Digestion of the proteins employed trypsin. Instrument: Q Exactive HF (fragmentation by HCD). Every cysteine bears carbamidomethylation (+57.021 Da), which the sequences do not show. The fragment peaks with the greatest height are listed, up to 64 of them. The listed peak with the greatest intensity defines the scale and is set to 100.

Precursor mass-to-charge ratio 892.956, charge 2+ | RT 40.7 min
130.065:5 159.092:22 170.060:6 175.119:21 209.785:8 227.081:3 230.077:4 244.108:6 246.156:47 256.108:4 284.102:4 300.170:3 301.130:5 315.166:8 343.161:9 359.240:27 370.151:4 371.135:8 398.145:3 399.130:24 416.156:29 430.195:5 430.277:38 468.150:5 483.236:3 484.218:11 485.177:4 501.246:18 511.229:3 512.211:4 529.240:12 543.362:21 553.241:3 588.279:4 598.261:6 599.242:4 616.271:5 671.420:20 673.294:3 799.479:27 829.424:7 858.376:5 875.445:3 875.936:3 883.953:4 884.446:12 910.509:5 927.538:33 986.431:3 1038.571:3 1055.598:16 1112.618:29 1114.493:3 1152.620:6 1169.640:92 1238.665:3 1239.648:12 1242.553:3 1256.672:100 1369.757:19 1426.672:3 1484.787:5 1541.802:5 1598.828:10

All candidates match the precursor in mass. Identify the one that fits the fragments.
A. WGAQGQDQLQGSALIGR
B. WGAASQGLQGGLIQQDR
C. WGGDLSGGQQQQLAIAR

C, WGGDLSGGQQQQLAIAR.

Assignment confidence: secure
Annotation:
m/z 159.092: imm(W)
m/z 175.119: y1
m/z 230.077: int. GGD
m/z 244.108: b2
m/z 246.156: y2
m/z 301.130: b3
m/z 315.166: int. LSGG
m/z 343.161: int. GGDL
m/z 359.240: y3
m/z 398.145: b4-H2O
m/z 416.156: b4
m/z 430.277: y4
m/z 501.246: a5
m/z 511.229: b5-H2O
m/z 529.240: b5
m/z 543.362: y5
m/z 588.279: a6
m/z 598.261: b6-H2O
m/z 616.271: b6
m/z 671.420: y6
m/z 673.294: b7
m/z 799.479: y7
m/z 858.376: b9
m/z 883.953: precursor-H2O^2
m/z 884.446: precursor-NH3^2
m/z 910.509: y8-NH3
m/z 927.538: y8
m/z 986.431: b10
m/z 1038.571: y9-NH3
m/z 1055.598: y9
m/z 1112.618: y10
m/z 1114.493: b11
m/z 1152.620: y11-NH3
m/z 1169.640: y11
m/z 1238.665: y12-H2O
m/z 1239.648: y12-NH3
m/z 1242.553: b12
m/z 1256.672: y12
m/z 1369.757: y13
m/z 1426.672: b14
m/z 1484.787: y14
m/z 1541.802: y15
m/z 1598.828: y16